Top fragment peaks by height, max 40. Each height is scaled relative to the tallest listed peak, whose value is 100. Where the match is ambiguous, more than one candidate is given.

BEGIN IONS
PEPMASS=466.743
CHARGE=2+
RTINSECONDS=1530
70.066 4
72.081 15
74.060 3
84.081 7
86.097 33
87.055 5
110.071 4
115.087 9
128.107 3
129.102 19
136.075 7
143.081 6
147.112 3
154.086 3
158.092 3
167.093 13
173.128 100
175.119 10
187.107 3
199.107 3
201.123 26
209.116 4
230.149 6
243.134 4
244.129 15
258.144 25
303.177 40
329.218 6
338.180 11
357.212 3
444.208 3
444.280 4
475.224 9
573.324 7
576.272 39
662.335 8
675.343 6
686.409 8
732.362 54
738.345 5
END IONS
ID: SLGVTGDQR - 99%
Modified residues: none; Elemental formula: C37H65N13O15; Theoretical neutral mass: 931.4723 Da; Intensity explained: 70%; Bonds covered: 6 of 8; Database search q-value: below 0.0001; Taxon: Amycolatopsis mediterranei
Labelled peaks: 173.128 [a2]; 732.362 [y7]; 303.177 [y2]; 576.272 [y5]; 86.097 [imm(L/I)]; 201.123 [b2]; 258.144 [b3]; 72.081 [imm(V)]; 175.119 [y1]; 475.224 [y4]; 675.343 [y6]; 230.149 [a3]; 329.218 [a4]; 158.092 [y1-NH3]; 74.060 [imm(T)]; 357.212 [b4]

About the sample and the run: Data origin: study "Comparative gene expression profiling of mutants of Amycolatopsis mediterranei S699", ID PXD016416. Species: Amycolatopsis mediterranei S699. Conditions of this sample: material: cells. Cleavage enzyme: trypsin. Acquisition instrument: Q Exactive.